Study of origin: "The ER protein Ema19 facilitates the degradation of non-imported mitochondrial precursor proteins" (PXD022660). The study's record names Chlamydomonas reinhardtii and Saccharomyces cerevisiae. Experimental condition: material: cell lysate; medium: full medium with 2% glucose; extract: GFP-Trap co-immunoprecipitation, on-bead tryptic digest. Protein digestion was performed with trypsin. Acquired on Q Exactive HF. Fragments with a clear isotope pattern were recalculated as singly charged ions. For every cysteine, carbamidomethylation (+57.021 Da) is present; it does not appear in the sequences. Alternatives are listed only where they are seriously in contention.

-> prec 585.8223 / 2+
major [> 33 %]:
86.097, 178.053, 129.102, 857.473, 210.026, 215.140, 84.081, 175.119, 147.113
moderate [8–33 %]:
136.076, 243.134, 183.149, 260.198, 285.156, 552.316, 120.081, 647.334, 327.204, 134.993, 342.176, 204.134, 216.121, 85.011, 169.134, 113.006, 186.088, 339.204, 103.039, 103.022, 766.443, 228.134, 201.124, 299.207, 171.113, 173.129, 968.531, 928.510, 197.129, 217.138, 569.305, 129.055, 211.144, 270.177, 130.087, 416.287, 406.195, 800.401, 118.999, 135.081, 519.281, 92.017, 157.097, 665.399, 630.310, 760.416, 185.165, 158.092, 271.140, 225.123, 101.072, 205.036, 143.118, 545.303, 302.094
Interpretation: ELAPIQLSDGK (confidence 99%)
Mods: none
Calculated mass: 1169.6292 Da
Bond coverage: 8 of 10
Species: Saccharomyces cerevisiae
Order not shown by the fragments: E1-L2, S8-D9
Peak identities: 84.08: imm K-17 | 86.10: imm L/I | 101.07: imm Q | 129.10: y1-18 | 130.09: y1-17 | 147.11: y1 | 204.13: y2 | 215.14: a2 | 225.12: b2-18 | 243.13: b2 | 339.20: PIQ internal | 406.20: y4 | 519.28: y5 | 630.31: y6-17 | 647.33: y6 | 760.42: y7 | 857.47: y8 | 928.51: y9